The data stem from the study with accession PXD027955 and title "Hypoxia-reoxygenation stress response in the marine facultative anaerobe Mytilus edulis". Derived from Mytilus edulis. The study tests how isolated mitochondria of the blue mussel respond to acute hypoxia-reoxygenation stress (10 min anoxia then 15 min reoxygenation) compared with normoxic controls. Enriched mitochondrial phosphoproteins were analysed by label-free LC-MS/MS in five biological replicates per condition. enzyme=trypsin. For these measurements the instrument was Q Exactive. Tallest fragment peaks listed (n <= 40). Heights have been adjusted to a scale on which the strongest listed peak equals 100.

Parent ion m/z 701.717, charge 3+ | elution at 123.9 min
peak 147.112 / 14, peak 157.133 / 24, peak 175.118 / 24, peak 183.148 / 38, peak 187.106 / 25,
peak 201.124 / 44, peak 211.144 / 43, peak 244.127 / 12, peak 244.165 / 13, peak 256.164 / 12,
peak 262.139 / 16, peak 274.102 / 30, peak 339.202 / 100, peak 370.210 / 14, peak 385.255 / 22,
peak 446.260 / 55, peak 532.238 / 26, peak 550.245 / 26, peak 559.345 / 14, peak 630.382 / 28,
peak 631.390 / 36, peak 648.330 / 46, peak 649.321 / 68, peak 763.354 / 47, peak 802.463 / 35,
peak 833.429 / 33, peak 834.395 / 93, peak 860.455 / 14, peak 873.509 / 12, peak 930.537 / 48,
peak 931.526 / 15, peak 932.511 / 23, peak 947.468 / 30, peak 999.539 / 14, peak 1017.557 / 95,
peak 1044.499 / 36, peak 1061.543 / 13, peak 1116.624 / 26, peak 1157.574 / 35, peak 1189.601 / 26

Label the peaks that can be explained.
y1 at 147.112 | y2 at 262.139 | y4 at 446.260 | y5 at 559.345 | y6 at 630.382 | y8 at 802.463 | y9 at 873.509 | y10 at 930.537 | y11 at 1017.557 | y12 at 1116.624 | b2 at 187.106 | b6 at 649.321 | y2-H2O at 244.127 | y11-H2O at 999.539 | int. AAI at 256.164 | int. SAD at 274.102 | int. PLQ at 339.202

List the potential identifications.
VSADYLPLQVSGATAAIALDK
ID confidence: confident, 99%